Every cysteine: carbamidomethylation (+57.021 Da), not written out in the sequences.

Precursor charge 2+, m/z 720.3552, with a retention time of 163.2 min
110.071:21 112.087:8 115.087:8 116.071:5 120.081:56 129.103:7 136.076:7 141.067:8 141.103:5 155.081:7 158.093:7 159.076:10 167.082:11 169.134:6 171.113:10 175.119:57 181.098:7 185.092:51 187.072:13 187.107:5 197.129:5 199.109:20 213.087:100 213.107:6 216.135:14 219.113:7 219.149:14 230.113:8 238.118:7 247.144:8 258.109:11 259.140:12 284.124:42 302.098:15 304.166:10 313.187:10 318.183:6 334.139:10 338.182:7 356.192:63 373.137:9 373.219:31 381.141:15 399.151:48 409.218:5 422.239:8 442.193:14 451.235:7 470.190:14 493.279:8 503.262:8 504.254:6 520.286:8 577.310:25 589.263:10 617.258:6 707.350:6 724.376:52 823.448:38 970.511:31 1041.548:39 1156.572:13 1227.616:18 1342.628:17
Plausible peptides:
  PDADAFVFGFPTR [firm]
PTMs: none
Molecular formula: C68H94N16O19
Error: +5.4 ppm
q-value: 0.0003
Protein: NAD(P)H dehydrogenase (quinone) (CHLRE_10g456000v5, A8I0H0)
Residues: 146-158
Organism: Chlamydomonas reinhardtii
Observed mass: 1438.696 Da
Residues the ladder does not order: P11-T12
Peaks accounted for:
110.071 21 ?
112.087 8 immonium R-17
115.087 8 ?
116.071 5 ?
120.081 56 immonium F
129.103 7 ?
136.076 7 ?
141.067 8 ?
141.103 5 ?
155.081 7 ?
158.093 7 y_1-17
159.076 10 int(DA-28)
167.082 11 ?
169.134 6 ?
171.113 10 int(PT-28)
175.119 57 y_1
181.098 7 int(PT-18)
185.092 51 a_2
187.072 13 int(DA)
187.107 5 ?
197.129 5 ?
199.109 20 int(PT)
213.087 100 b_2
213.107 6 ?
216.135 14 ?
219.113 7 int(AF)
219.149 14 int(FV-28)
230.113 8 ?
238.118 7 ?
247.144 8 int(FV)
258.109 11 int(ADA)
259.140 12 y_2-17
284.124 42 b_3
302.098 15 int(DAD)
304.166 10 int(VFG)
313.187 10 ?
318.183 6 int(AFV)
334.139 10 int(DAF)
338.182 7 ?
356.192 63 y_3-17
373.137 9 int(DADA)
373.219 31 y_3
381.141 15 b_4-18
399.151 48 b_4
409.218 5 ?
422.239 8 ?
442.193 14 a_5
451.235 7 int(FVFG)
470.190 14 b_5
493.279 8 ?
503.262 8 y_4-17
504.254 6 ?
520.286 8 y_4
577.310 25 y_5
589.263 10 a_6
617.258 6 b_6
707.350 6 y_6-17
724.376 52 y_6
823.448 38 y_7
970.511 31 y_8
1041.548 39 y_9
1156.572 13 y_10
1227.616 18 y_11
1342.628 17 y_12

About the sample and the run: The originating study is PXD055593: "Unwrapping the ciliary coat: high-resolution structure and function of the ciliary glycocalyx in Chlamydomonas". Sample species: Chlamydomonas reinhardtii. Isolated cilia lysed in Tris/SDS buffer with sonication, 60 µg protein digested with trypsin and desalted; nano-LC on a 50 cm C18 column, Q Exactive HF, in-source collision-induced dissociation MS/MS for N-glycopeptide identification. Recorded for this sample: strain: M32; genotype: wild type; material: isolated cilia. Protease: trypsin. The peptide ions were fragmented by HCD; the mass spectrometer was Q Exactive HF.